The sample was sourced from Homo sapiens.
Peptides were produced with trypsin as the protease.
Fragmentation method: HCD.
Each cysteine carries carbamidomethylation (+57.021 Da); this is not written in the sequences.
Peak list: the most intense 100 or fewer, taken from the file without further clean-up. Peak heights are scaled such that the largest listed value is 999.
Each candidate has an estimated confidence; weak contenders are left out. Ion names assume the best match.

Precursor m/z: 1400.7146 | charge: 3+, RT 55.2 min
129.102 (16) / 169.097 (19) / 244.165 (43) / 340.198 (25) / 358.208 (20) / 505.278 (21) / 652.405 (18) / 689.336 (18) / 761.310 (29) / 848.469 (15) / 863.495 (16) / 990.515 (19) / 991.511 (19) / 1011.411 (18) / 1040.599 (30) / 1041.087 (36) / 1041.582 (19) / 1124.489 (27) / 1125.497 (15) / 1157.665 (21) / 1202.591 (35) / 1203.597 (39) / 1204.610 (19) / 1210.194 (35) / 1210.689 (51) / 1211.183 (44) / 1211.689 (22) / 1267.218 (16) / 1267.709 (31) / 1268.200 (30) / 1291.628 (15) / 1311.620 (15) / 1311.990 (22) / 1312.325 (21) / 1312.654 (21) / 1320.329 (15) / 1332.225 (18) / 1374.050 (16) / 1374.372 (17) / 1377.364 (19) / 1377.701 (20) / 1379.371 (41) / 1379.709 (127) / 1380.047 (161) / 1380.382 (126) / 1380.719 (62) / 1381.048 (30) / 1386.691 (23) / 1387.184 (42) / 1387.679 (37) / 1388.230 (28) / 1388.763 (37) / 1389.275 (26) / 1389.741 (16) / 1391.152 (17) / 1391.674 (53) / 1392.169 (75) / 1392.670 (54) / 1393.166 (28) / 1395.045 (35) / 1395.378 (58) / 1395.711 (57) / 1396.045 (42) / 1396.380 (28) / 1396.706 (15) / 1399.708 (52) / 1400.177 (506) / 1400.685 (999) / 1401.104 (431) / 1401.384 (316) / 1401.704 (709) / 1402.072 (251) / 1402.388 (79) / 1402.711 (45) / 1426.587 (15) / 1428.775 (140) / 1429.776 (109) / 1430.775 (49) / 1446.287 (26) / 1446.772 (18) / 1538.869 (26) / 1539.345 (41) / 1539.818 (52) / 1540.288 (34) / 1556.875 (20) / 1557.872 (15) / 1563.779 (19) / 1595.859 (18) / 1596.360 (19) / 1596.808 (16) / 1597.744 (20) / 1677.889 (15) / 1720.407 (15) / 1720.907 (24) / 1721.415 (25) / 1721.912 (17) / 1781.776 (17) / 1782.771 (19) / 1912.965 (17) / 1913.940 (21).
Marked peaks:
  244.17 y2
  358.21 y3
  505.28 y4
  848.47 y7
  1157.67 y10
  1428.78 y13
  1556.88 y14
  1040.60 y19^2
  1210.19 y22^2
  1267.22 y23^2
  1720.41 y30^2
  169.10 b2
  761.31 b8
  1011.41 b10
  1124.49 b11
  1781.78 b16
  1386.69 b25^2
  129.10 y1-H2O
  340.20 y3-H2O
  1538.87 y14-H2O
  1539.82 y14-NH3
  1912.97 b35-H2O^2
  1395.05 prec-NH3^3
  652.41 int(PELALK)
  1125.50 b11 iso1
  1210.69 y22^2 iso1
  1211.18 y22^2 iso2
  1211.69 y22^2 iso3
  1387.18 b25^2 iso1
  1387.68 b25^2 iso2
  1395.38 prec-NH3^3 iso1
  1395.71 prec-NH3^3 iso2
  1396.05 prec-NH3^3 iso3
  1429.78 y13 iso1
  1430.78 y13 iso2
  1557.87 y14 iso1
  1720.91 y30^2 iso1
  1721.42 y30^2 iso2
  1721.91 y30^2 iso3
  1782.77 b16 iso1
Best match: APVGM(+15.99)SSDSYIWDLENPNKPELALKPSSPLVTLEFNPK - confident, 99%
Formula: C190H295N45O60S
Bond coverage: 14 of 37
Observed mass: 4199.122 Da